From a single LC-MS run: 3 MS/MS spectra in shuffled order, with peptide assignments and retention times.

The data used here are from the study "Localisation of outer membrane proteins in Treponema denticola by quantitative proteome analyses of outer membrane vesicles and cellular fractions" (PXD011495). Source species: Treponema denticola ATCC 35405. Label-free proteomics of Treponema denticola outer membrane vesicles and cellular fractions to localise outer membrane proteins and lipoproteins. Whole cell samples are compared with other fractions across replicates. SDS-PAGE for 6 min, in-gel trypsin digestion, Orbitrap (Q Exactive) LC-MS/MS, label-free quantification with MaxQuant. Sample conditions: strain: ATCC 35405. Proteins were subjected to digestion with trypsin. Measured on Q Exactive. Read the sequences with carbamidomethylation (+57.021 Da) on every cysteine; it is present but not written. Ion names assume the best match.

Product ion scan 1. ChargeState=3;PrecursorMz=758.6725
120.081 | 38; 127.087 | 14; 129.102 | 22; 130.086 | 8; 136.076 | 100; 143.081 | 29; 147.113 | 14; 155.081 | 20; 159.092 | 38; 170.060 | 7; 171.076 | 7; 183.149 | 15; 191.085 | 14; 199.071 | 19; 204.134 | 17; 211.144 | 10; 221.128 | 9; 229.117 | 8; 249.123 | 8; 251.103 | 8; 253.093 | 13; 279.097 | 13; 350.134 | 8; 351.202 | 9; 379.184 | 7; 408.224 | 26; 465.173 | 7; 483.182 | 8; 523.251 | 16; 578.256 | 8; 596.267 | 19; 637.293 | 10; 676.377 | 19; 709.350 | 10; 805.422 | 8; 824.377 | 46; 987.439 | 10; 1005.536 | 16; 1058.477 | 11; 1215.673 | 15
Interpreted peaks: y1 +K at 147.113 | y2 +G at 204.134 | y3 +F at 351.202 | y4 +G at 408.224 | y5 +N[Deamidated] at 523.251 | y6 +N at 637.293 | b2 +HD at 253.093 | b4 +ET at 483.182 | b5 +L at 596.267 | b6 +L at 709.350 | b7 +D at 824.377 | b8 +Y at 987.439 | b9 +A at 1058.477 | y1-H2O at 129.102 | y1-NH3 at 130.086 | b4-H2O at 465.173 | b5-H2O at 578.256 | internal LD at 229.117 | internal DY-CO at 251.103 | internal DY at 279.097 | internal DYA at 350.134 | F immonium at 120.081 | Y immonium at 136.076
Best match: HDETLLDYAVYDAMNN[Deamidated]GFGK - 98%
RT: 78.2 min

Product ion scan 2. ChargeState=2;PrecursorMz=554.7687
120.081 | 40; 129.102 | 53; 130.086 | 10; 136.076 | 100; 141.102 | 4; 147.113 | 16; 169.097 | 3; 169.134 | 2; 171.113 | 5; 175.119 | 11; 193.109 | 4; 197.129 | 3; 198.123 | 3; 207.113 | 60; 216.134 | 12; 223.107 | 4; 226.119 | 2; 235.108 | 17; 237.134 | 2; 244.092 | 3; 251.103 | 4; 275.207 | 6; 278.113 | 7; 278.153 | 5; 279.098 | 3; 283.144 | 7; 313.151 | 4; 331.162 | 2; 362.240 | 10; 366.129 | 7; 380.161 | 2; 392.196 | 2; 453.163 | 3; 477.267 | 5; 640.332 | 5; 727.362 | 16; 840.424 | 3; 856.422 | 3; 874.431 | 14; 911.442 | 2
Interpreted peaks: y1 +K at 147.113 | y2 +K at 275.207 | y3 +S at 362.240 | y4 +D at 477.267 | y5 +Y at 640.332 | y6 +S at 727.362 | y7 +F at 874.431 | b2 +AY at 235.108 | y1-H2O at 129.102 | y1-NH3 at 130.086 | y7-H2O at 856.422 | a2 at 207.113 | internal SK-H2O at 198.123 | internal SK at 216.134 | internal SY-CO at 223.107 | internal SY at 251.103 | internal YD at 279.098 | internal DSK-H2O at 313.151 | internal DSK at 331.162 | internal SYD at 366.129 | internal SYDS at 453.163 | F immonium at 120.081 | Y immonium at 136.076
Best match: AYFSYDSKK - 99%
RT: 33.2 min

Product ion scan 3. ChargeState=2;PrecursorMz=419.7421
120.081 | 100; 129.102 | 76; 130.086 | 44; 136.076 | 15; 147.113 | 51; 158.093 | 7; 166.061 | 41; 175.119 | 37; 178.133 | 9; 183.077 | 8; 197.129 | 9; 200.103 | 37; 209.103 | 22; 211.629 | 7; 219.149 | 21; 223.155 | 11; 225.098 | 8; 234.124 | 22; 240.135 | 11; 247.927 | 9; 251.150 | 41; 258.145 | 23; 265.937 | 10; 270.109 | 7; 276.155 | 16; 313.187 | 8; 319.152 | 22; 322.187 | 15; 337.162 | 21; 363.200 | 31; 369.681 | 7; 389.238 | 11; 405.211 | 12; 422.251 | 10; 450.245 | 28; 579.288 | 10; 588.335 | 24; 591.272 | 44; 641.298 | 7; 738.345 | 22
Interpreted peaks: y1 +K at 147.113 | y2 +E at 276.155 | y3 +I at 389.238 | y5 +AQ at 588.335 | y6++ +H at 363.200 | b2 +IH at 251.150 | b3 +A at 322.187 | b4 +Q at 450.245 | y1-H2O at 129.102 | y1-NH3 at 130.086 | y2-H2O at 258.145 | a2 at 223.155 | a4 at 422.251 | internal AQI at 313.187 | internal HAQ at 337.162
Best match: IHAQIEK - 99%
RT: 27.6 min